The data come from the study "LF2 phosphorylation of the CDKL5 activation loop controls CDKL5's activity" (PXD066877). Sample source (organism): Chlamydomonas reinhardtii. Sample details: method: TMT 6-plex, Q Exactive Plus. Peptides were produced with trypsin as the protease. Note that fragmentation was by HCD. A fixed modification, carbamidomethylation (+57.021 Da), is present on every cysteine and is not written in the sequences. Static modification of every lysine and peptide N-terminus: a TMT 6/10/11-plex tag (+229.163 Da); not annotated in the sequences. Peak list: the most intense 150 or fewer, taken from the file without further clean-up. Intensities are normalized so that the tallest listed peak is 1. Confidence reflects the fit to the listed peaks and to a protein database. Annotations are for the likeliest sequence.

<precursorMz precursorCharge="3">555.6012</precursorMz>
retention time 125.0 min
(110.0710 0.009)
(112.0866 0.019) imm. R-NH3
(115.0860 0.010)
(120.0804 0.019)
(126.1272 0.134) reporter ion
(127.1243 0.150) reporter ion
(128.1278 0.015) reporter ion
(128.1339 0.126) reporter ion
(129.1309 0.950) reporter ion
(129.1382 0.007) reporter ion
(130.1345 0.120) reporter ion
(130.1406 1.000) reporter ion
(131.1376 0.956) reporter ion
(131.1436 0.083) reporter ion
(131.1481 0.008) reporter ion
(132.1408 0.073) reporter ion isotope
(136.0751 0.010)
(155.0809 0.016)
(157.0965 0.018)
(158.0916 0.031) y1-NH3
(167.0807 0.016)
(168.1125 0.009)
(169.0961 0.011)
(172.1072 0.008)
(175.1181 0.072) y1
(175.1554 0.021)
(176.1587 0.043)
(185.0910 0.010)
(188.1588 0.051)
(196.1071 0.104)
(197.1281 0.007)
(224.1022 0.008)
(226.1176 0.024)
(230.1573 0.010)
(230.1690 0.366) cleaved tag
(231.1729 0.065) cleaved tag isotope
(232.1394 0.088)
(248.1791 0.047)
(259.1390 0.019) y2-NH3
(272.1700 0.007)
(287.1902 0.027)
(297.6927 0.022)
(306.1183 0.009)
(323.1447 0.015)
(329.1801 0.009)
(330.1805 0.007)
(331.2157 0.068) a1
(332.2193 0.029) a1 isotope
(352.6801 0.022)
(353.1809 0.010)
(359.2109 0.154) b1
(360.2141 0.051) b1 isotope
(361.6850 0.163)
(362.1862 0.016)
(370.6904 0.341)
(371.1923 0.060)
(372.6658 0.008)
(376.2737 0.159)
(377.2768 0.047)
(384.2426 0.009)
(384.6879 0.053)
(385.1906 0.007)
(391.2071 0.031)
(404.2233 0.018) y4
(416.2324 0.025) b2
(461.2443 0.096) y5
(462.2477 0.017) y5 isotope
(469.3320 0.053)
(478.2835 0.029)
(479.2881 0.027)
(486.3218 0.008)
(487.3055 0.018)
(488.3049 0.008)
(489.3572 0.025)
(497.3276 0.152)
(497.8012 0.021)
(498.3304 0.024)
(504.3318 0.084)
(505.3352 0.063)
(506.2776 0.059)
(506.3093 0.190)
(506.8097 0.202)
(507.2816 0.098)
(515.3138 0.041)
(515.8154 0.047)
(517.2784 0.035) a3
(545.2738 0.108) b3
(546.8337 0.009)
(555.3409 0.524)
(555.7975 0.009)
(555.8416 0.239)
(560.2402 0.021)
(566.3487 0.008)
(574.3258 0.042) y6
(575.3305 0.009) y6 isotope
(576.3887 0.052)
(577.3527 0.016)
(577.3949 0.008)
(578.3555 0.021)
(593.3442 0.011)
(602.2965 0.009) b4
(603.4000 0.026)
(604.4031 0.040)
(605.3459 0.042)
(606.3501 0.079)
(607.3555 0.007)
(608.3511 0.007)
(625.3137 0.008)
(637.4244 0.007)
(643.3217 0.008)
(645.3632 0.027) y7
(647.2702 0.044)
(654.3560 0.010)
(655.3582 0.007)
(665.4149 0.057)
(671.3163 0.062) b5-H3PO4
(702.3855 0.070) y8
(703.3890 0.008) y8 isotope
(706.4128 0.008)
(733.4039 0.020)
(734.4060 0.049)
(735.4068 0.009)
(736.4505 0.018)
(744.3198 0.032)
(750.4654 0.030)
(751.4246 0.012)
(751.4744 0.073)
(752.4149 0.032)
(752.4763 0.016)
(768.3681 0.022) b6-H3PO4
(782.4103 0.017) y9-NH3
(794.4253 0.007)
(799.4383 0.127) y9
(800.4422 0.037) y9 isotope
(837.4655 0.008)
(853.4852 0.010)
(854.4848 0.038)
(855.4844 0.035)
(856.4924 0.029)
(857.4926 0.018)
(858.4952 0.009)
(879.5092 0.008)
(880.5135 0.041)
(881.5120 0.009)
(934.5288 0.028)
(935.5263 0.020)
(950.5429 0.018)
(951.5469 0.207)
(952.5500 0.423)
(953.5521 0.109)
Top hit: EGEGS[Phospho]PPGALGGATR
Certainty: 99%
Modified residues: phosphorylation on S5
Formula: C63[13C]4H111N19[15N]O27P
Theoretical neutral mass: 1663.7770 Da
Protein: AAA+ ATPase domain-containing protein (CHLRE_14g627576v5, A0A2K3CYE9)
Order not shown by the fragments: S5-P6, G12-T14